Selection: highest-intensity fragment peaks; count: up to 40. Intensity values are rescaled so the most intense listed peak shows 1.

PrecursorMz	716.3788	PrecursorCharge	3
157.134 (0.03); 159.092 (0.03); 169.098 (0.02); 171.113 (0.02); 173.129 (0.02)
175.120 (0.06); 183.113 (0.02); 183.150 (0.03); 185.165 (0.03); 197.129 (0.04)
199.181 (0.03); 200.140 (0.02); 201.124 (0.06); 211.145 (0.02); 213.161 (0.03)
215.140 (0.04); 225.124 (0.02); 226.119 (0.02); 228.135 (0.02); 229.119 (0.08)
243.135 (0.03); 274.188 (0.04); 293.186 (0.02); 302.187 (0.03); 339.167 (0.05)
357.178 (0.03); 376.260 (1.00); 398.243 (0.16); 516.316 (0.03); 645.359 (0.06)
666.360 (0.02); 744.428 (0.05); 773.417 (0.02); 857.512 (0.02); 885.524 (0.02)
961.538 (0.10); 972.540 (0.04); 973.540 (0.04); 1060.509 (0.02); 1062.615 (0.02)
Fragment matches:
y1 +R: 175.120
y2 +V: 274.188
y4 +LE: 516.316
y5 +E: 645.359
y6 +V: 744.428
y7 +L: 857.512
y8 +D: 972.540
y8+i: 973.540
Suggested sequence: VDM(ox)VDDKELLDLVELEVR with an M+1 precursor
Probability correct: 90%
Calculated mass: 2145.0875 Da
Backbone bonds with an ion: 7 of 17
Neutral mass: 2146.115 Da (M+1 peak)

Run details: Protease for the digest: trypsin. The peptide ions were fragmented by HCD; the mass spectrometer was Q Exactive HF.